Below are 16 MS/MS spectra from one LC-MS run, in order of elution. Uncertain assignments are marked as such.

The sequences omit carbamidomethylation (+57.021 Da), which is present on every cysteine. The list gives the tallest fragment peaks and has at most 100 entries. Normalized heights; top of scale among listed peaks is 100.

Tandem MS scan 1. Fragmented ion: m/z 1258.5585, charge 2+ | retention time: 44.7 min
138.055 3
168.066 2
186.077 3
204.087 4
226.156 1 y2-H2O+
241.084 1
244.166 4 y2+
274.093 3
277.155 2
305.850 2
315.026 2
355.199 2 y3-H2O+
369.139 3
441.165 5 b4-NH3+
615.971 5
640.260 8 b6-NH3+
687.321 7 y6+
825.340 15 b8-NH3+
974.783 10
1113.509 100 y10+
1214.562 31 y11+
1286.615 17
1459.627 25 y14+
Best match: QAEEQANASQSSATPAEENAEEPK (60%); else something unlisted (40%)
Observed mass: 2515.102 Da

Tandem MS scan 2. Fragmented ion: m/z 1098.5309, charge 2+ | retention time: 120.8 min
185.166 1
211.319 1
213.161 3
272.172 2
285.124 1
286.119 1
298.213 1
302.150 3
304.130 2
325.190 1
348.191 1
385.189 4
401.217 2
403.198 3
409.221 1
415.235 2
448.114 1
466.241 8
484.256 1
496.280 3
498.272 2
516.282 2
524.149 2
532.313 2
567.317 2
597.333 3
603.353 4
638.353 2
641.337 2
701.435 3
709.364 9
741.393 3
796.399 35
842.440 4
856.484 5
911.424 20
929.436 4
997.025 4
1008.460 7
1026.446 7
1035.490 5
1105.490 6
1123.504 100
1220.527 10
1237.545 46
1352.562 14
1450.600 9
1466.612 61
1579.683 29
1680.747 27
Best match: no peptide assigned
Observed mass: 2195.047 Da

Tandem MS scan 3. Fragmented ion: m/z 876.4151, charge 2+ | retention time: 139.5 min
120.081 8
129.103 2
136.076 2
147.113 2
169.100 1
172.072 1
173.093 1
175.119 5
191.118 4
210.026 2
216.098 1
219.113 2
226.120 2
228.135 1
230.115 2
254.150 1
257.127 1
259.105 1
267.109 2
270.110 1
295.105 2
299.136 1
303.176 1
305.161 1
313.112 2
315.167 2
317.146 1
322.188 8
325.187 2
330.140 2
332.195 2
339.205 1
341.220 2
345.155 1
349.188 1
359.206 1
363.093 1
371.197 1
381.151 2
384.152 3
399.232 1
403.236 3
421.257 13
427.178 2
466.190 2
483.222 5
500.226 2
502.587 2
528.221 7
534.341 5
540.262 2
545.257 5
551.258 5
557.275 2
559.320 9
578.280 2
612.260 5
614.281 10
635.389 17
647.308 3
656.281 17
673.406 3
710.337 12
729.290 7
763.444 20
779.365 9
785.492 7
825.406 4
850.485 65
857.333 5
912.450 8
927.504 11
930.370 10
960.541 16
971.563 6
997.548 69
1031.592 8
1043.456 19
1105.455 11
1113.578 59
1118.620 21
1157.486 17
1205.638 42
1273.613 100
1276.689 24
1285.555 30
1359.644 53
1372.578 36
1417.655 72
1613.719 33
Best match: no confident match
Observed mass: 1750.816 Da

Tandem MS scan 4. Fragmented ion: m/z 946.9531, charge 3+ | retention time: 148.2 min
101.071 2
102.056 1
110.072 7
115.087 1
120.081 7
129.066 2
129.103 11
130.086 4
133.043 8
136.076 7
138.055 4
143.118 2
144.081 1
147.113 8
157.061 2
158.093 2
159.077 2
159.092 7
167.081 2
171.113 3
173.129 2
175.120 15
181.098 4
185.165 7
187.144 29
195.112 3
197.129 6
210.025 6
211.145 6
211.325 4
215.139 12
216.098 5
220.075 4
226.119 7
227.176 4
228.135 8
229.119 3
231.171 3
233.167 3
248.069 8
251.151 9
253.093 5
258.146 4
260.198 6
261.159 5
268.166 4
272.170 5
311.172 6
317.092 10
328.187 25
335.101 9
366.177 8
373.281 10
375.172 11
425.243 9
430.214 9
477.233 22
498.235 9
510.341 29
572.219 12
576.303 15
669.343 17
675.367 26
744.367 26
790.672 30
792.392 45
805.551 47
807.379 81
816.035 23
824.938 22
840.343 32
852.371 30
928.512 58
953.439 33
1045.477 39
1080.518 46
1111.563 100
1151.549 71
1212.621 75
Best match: none found
Observed mass: 2837.837 Da

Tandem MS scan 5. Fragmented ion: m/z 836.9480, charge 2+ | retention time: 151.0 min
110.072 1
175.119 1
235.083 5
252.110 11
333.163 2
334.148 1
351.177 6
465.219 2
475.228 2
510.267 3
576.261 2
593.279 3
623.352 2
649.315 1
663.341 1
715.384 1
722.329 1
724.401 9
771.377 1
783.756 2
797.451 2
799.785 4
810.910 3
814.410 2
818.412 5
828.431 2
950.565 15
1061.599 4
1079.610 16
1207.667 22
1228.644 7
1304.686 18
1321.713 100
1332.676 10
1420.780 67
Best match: no peptide assigned
Observed mass: 1671.881 Da

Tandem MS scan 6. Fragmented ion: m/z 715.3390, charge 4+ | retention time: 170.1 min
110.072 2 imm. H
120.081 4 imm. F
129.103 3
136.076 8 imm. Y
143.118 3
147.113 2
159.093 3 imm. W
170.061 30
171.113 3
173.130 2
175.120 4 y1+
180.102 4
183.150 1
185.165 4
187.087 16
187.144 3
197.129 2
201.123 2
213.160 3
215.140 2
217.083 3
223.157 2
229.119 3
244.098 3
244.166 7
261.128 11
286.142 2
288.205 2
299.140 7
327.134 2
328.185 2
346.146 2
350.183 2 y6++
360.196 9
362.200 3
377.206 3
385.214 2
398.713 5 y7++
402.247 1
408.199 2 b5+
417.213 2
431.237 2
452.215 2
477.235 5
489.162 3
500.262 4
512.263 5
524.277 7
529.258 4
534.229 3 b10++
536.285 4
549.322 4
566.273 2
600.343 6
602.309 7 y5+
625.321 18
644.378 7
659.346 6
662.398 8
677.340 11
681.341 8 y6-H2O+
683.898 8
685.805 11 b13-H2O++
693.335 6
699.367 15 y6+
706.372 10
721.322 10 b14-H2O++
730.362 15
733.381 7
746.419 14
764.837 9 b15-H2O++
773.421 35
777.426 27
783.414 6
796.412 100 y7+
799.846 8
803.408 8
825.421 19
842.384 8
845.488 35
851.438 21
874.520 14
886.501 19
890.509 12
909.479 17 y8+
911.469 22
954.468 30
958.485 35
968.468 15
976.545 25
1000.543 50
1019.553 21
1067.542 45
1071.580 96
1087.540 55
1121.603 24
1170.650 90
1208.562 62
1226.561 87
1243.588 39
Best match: GAHAAPYHDFFSSASSASSALPPPGSWR (55%); else something unlisted (45%)
Observed mass: 2857.327 Da

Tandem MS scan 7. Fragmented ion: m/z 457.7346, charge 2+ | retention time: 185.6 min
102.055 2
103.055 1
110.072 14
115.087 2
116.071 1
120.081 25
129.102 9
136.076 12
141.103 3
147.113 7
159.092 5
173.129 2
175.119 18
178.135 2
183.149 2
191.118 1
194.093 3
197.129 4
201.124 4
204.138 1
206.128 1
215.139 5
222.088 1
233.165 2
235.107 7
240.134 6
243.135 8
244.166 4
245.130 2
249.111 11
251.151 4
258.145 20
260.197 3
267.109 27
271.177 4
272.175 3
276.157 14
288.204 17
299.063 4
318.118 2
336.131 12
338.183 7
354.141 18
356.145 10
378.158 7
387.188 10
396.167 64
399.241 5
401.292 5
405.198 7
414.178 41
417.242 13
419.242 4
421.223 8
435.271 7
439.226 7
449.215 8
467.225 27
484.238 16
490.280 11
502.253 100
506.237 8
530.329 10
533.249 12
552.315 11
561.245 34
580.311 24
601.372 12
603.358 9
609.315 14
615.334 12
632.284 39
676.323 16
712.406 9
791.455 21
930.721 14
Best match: no peptide assigned
Observed mass: 913.455 Da

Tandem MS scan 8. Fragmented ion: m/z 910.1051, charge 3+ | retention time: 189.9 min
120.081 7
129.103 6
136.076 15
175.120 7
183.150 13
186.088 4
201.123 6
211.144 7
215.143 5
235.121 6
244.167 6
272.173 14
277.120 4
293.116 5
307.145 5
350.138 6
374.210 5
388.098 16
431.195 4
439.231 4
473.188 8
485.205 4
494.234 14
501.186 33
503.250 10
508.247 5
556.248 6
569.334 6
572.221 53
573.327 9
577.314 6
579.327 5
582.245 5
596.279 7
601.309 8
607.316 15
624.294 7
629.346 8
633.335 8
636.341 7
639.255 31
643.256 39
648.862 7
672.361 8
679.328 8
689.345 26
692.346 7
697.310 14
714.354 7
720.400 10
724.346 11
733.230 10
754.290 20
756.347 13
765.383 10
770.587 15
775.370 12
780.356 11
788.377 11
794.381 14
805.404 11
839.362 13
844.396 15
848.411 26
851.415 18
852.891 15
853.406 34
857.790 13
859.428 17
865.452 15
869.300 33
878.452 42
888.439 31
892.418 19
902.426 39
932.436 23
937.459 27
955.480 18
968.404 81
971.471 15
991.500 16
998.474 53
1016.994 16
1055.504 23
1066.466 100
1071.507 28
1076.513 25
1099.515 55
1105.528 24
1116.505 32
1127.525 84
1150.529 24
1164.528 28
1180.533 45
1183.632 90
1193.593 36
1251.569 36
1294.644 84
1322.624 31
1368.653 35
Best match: not identified
Observed mass: 2727.293 Da

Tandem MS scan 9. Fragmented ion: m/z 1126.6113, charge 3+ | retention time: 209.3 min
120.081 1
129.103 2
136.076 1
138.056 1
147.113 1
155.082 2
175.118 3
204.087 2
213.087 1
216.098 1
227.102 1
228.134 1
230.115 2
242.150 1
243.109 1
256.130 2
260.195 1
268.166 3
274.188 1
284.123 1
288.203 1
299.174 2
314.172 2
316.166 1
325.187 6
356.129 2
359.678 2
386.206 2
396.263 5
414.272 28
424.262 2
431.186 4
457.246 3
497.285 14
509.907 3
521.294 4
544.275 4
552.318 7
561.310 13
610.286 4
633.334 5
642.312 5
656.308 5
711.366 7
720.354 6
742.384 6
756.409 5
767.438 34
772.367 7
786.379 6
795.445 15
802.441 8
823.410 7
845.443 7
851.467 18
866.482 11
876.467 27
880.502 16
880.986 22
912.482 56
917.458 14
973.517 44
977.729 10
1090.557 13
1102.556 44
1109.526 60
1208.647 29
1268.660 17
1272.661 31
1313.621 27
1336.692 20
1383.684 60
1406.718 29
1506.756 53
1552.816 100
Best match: no peptide assigned
Observed mass: 3376.812 Da

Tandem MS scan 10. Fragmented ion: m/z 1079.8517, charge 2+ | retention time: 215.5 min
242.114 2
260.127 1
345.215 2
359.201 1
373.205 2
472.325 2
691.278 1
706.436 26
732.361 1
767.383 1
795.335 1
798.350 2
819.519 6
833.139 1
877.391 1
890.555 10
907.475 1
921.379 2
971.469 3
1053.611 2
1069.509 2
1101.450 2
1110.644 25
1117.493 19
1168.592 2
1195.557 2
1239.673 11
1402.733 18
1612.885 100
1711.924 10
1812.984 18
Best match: unidentified
Observed mass: 2157.689 Da

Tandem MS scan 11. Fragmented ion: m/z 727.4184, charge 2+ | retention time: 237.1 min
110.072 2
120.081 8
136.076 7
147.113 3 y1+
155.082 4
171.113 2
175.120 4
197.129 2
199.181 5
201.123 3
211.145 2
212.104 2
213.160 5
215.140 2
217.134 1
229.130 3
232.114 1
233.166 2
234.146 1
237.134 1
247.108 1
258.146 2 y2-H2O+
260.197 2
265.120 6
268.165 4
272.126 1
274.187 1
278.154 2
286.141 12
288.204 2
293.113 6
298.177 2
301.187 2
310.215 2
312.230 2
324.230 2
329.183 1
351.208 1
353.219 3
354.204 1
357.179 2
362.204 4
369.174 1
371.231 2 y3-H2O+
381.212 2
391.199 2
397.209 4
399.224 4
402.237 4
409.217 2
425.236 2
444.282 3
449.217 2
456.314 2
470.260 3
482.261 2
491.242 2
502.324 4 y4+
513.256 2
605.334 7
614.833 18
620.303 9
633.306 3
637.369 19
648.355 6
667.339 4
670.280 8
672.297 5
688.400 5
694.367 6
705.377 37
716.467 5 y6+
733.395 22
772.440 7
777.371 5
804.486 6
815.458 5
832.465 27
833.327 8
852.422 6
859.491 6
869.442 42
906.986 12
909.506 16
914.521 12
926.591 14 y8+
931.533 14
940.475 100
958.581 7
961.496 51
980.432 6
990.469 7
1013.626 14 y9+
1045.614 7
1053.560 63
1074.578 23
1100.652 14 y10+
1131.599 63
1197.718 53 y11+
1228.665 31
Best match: GAGAPSSPLLTLLEK (70%); else something unlisted (30%)
Observed mass: 1452.822 Da

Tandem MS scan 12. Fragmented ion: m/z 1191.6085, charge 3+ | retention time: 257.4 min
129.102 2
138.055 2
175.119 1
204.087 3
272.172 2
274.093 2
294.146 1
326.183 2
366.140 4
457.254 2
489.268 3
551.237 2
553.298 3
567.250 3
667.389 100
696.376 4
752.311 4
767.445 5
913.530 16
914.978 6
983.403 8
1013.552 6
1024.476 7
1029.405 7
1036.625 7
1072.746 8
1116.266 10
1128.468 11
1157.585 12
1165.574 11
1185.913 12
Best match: none found
Observed mass: 3571.804 Da

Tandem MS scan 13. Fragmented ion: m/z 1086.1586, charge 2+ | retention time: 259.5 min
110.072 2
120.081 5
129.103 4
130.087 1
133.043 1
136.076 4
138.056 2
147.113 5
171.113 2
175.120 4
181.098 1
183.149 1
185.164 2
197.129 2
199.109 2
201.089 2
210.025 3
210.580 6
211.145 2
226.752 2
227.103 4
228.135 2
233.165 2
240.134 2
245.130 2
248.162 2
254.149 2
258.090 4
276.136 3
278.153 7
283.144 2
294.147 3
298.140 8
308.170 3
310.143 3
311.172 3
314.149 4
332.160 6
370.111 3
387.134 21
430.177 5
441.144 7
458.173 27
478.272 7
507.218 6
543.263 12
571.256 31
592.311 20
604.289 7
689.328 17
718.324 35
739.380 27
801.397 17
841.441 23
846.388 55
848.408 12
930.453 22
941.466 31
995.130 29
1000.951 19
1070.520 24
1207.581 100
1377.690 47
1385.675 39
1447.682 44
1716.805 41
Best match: unknown
Observed mass: 2170.303 Da

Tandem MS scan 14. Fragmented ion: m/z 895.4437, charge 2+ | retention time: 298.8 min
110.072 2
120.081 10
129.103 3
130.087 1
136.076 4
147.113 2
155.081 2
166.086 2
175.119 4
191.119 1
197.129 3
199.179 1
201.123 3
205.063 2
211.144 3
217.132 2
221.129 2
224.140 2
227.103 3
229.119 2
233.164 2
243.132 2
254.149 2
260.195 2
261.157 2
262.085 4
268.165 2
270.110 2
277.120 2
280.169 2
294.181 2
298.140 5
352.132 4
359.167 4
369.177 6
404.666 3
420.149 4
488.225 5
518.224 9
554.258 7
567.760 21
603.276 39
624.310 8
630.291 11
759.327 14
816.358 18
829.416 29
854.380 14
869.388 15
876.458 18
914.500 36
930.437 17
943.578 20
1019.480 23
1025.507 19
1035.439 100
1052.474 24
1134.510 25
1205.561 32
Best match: no peptide assigned
Observed mass: 1788.873 Da

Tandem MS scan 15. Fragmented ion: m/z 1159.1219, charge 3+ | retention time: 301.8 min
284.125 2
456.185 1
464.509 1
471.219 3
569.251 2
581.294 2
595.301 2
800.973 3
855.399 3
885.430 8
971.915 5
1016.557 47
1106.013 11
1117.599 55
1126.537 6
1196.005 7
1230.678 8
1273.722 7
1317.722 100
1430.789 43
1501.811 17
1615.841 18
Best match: no peptide assigned
Observed mass: 3474.344 Da

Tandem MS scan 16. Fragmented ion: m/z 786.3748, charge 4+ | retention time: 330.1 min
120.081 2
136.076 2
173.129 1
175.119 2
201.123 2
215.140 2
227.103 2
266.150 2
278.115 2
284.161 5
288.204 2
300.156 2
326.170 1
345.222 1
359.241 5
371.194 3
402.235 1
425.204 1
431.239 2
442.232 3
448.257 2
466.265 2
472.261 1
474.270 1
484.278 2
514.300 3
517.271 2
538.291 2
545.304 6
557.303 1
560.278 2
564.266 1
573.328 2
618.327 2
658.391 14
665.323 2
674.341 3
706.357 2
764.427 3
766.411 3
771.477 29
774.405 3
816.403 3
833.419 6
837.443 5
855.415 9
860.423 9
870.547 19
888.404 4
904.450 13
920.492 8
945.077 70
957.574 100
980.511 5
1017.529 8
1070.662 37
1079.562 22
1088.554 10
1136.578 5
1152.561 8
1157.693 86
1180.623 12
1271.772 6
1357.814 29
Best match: unidentified
Observed mass: 3141.470 Da

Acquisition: The study covers Homo sapiens and Toxoplasma gondii RH. Sample conditions: strain: RH AP2XII-1 mAID / AP2XI-2 mAID; material: infected human foreskin fibroblast cells; genotype: AP2XII-1 and AP2XI-2 conditional double knockdown (auxin-inducible degron); treatment: indole-3-acetic acid (AP2 depletion); time: 48 h; medium: DMEM with 10% fetal bovine serum. Proteolysis was carried out with trypsin. Mass spectrometer: Q Exactive HF.